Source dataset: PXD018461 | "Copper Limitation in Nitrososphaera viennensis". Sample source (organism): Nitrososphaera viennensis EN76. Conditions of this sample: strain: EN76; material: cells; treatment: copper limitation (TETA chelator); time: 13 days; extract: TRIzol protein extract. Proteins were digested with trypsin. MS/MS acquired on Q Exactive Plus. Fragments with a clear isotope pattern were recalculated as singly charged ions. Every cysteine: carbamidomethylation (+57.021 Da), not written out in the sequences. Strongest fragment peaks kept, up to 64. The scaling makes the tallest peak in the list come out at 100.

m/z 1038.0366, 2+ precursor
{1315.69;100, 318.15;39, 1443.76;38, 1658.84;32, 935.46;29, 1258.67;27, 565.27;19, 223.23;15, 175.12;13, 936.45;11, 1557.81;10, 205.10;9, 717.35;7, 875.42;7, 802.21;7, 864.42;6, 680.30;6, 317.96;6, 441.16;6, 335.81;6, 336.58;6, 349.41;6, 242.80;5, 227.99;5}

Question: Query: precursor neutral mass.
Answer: Applying (m/z − 1.00728) × 2 yields 2074.059 Da.

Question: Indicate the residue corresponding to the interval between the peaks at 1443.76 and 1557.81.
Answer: The spacing comes out at 114.05. That corresponds to asparagine (N), residue mass 114.04.

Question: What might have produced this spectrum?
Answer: VAM(+15.99)VTNGAGPIIAAIDNFER - 0.99

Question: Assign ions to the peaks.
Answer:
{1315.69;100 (y12), 318.15;39 (b3), 1443.76;38 (y14), 1658.84;32 (y16), 935.46;29 (y8), 1258.67;27 (y11), 565.27;19 (y4), 223.23;15 (unknown), 175.12;13 (y1), 936.45;11 (unknown), 1557.81;10 (y15), 205.10;9 (unknown), 717.35;7 (unknown), 875.42;7 (unknown), 802.21;7 (unknown), 864.42;6 (y7), 680.30;6 (y5), 317.96;6 (unknown), 441.16;6 (unknown), 335.81;6 (unknown), 336.58;6 (unknown), 349.41;6 (unknown), 242.80;5 (unknown), 227.99;5 (unknown)}

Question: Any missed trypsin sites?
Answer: The peptide contains none.

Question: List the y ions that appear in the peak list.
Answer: y1, y4, y5, y7, y8, y11, y12, y14, y15 and y16.

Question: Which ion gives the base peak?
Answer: Ion y12 is the peak at m/z 1315.69: the last 12 residues (GPIIAAIDNFER), charge 1+.